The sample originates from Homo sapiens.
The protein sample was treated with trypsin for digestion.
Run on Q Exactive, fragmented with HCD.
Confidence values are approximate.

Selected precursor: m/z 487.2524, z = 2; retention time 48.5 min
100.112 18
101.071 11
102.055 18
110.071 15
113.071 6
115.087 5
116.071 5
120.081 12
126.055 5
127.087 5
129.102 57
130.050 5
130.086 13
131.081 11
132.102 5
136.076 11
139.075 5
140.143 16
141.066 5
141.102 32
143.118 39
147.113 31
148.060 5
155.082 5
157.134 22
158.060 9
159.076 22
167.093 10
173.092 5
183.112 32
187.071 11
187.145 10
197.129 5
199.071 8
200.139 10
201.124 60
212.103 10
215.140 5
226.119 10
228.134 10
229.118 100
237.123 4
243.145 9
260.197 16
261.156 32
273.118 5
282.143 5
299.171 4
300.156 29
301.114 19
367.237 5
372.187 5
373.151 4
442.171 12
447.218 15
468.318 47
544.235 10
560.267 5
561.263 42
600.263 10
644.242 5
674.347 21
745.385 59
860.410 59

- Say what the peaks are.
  {"147.113": "y1 +K", "261.156": "y2 +N", "447.218": "y3 +E(cam)", "561.263": "y4 +N", "674.347": "y5 +L", "745.385": "y6 +A", "860.410": "y7 +D", "229.118": "b2 +ID", "300.156": "b3 +A", "129.102": "y1-H2O", "130.086": "y1-NH3", "243.145": "y2-H2O", "544.235": "y4-NH3", "282.143": "b3-H2O", "201.124": "a2", "159.076": "int(DA-CO)", "187.071": "int(DA)", "200.139": "int(LN-CO)", "228.134": "int(LN)", "273.118": "int(NE(cam)-CO)", "299.171": "int(ALN)", "301.114": "int(NE(cam))"}

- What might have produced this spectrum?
  IDALNE(cam)NK, probability 90%